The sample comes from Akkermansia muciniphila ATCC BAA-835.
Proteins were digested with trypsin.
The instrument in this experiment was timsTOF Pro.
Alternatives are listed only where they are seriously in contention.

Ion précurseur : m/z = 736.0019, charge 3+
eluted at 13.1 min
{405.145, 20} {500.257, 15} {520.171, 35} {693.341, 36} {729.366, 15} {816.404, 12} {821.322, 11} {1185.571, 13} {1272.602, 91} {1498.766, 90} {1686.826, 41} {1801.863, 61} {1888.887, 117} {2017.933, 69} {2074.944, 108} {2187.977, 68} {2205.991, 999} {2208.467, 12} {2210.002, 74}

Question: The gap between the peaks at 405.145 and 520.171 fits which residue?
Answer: The gap amounts to 115.026; the matching residue is aspartate (D) at residue mass 115.027.

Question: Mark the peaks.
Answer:
m/z 729.366: y7
m/z 500.257: y9(2+)
m/z 1185.571: y11
m/z 1272.602: y12
m/z 693.341: y13(2+)
m/z 1498.766: y14
m/z 1686.826: y16
m/z 1801.863: y17
m/z 1888.887: y18
m/z 2017.933: y19
m/z 2074.944: y20
m/z 405.145: b4
m/z 520.171: b5
m/z 821.322: b8
m/z 2205.991: parent

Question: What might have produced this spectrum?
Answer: MGESDGMLISADRNPNTNGAR (0.99)

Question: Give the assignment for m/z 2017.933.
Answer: The signal at m/z 2017.933 corresponds to y19, namely the last 19 residues (ESDGMLISADRNPNTNGAR), charge 1+.

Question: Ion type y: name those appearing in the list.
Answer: y7, y9, y11, y12, y13, y14, y16, y17, y18, y19 and y20.